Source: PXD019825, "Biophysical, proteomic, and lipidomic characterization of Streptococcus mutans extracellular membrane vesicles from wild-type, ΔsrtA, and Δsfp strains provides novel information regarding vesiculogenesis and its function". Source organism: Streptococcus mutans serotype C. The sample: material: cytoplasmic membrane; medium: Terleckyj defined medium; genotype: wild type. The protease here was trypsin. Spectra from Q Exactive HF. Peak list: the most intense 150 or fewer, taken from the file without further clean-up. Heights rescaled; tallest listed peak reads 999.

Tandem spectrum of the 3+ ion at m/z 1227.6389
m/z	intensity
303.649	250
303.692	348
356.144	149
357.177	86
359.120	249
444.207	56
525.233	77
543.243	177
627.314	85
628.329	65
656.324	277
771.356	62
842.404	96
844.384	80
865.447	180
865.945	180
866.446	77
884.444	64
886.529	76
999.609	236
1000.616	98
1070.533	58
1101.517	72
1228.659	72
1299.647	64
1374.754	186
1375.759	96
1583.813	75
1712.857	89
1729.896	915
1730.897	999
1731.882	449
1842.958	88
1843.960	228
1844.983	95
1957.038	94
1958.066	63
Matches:
1. N[Deamidated]AGDIALWSGIAAGADQIIIPEEPYDIKEVVANVK 85%
2. anything else 15%
PTMs: deamidation on N1; Molecular formula: C166H262N40O54; Explained intensity: 67%; Source protein: ATP-dependent 6-phosphofructokinase (pfkA, Q8DTX6); Protein positions: 172-206; Order not shown by the fragments: N1-D4, I5-A6, S9-I19, P21-E23, P24-D26, K28-K35
Peak annotations: 356.144 (int. PEE); 357.177 (int. DQI); 359.120 (b4); 525.233 (b6-H2O); 543.243 (b6); 628.329 (a7); 656.324 (b7); 842.404 (b8); 865.447 (y15^2+); 865.945 (y15^2+ 13C); 866.446 (y15^2+ 13C2); 886.529 (y8); 999.609 (y9); 1000.616 (y9 13C); 1374.754 (y12); 1375.759 (y12 13C); 1712.857 (y15-NH3); 1729.896 (y15); 1730.897 (y15 13C); 1842.958 (y16)